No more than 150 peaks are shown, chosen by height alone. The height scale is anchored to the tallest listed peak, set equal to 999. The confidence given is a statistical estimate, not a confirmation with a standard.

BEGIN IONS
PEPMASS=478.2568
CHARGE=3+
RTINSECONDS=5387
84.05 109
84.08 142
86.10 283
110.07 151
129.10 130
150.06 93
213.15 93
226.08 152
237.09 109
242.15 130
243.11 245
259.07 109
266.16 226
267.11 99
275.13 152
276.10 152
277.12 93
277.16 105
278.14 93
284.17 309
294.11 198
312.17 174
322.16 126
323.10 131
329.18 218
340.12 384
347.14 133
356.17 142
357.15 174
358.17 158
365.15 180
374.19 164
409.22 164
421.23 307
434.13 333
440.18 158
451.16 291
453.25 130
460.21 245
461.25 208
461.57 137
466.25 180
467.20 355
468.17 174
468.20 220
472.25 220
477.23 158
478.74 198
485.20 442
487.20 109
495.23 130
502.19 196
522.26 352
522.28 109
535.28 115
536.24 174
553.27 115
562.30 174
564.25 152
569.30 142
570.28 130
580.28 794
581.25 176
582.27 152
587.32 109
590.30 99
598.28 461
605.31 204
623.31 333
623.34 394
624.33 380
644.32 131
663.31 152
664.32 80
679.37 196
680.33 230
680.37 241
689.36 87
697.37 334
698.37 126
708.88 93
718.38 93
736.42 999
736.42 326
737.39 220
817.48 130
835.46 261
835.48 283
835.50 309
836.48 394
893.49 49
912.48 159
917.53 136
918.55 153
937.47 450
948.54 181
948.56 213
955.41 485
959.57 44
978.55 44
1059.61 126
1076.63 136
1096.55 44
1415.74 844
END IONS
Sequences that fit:
- QNNQIVITTHHK: 99%
Mods: none; Calculated mass: 1431.7583 Da; Precursor mass error: -6.8 ppm; Intensity explained: 38%; Bonds covered: 9 of 11; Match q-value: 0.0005; Protein's organism: Helicobacter pylori; Observed mass: 1431.749 Da; Residues the ladder does not order: Q1-N2, H11-K12
Peak labels: 84.08 -> Imm-K-NH3, 86.10 -> Imm-L/I, 110.07 -> Imm-H, 243.11 -> b2, 284.17 -> y2, 312.17 -> y5^2, 340.12 -> b3-NH3, 357.15 -> b3, 421.23 -> y3, 453.25 -> int(ITTH), 467.20 -> b4-H2O, 468.20 -> b4-H2O M+1, 472.25 -> precursor-H2O^3, 485.20 -> b4, 522.28 -> y4, 580.28 -> b5-H2O, 587.32 -> y10-NH3^2, 598.28 -> b5, 605.31 -> y5-H2O, 623.34 -> y5, 679.37 -> b6-H2O, 680.33 -> b6-NH3, 697.37 -> b6, 736.42 -> y6, 817.48 -> y7-H2O, 835.48 -> y7, 893.49 -> b8-H2O, 948.56 -> y8, 1059.61 -> y9-NH3, 1076.63 -> y9

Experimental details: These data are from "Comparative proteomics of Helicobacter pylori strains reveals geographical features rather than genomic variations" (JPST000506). Sample conditions: organism: Helicobacter pylori. Proteins were cut into peptides with trypsin.